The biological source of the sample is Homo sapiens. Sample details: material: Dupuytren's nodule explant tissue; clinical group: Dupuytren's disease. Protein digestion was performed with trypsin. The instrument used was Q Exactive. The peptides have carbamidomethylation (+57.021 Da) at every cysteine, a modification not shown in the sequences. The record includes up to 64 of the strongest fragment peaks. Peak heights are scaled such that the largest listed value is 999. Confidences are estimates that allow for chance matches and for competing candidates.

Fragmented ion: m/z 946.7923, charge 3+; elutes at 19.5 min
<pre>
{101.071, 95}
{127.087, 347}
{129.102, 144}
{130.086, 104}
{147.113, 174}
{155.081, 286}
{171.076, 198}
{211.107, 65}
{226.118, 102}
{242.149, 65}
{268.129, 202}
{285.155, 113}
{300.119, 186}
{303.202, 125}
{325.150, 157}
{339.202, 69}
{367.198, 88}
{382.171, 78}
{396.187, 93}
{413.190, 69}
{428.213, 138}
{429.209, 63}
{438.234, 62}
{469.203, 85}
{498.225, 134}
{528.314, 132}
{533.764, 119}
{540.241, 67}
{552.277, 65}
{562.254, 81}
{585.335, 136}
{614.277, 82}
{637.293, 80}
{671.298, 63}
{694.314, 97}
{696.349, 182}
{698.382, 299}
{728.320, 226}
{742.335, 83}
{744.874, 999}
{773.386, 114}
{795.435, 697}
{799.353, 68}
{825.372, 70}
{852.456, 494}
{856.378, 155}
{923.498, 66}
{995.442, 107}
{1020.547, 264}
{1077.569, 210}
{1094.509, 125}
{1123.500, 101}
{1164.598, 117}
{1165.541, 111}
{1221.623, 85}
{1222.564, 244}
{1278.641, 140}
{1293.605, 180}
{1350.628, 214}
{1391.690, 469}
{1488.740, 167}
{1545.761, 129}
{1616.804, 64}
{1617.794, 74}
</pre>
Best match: GAP[Oxidation]GEKGEGGPP[Oxidation]GVAGPP[Oxidation]GGSGPAGPP[Oxidation]GPQGVK
Confidence: 45%
Matched peaks:
147.113 y1
303.202 y3
528.314 y5
585.335 y6
698.382 y7
795.435 y8
852.456 y9
923.498 y10
1020.547 y11
1077.569 y12
1164.598 y13
1221.623 y14
1278.641 y15
1391.690 y16
696.349 y16 2+
1488.740 y17
744.874 y17 2+
1545.761 y18
773.386 y18 2+
1616.804 y19
742.335 b8
799.353 b9
856.378 b10
1123.500 b13
562.254 b13 2+
1222.564 b14
1293.605 b15
1350.628 b16
129.102 y1-H2O
130.086 y1-NH3
101.071 a2
127.087 GP-CO internal
155.081 GP internal
171.076 P[Oxidation]G internal
211.107 PP[Oxidation] internal
226.118 PQ internal
268.129 GPP[Oxidation] internal
285.155 QGV internal
300.119 P[Oxidation]GE internal
325.150 GGPP[Oxidation] internal
367.198 PP[Oxidation]GV internal
396.187 P[Oxidation]GPQ internal
428.213 P[Oxidation]GEK internal
438.234 PP[Oxidation]GVA internal
469.203 PP[Oxidation]GGSG internal
552.277 P[Oxidation]GPQGV internal
614.277 P[Oxidation]GEKGE internal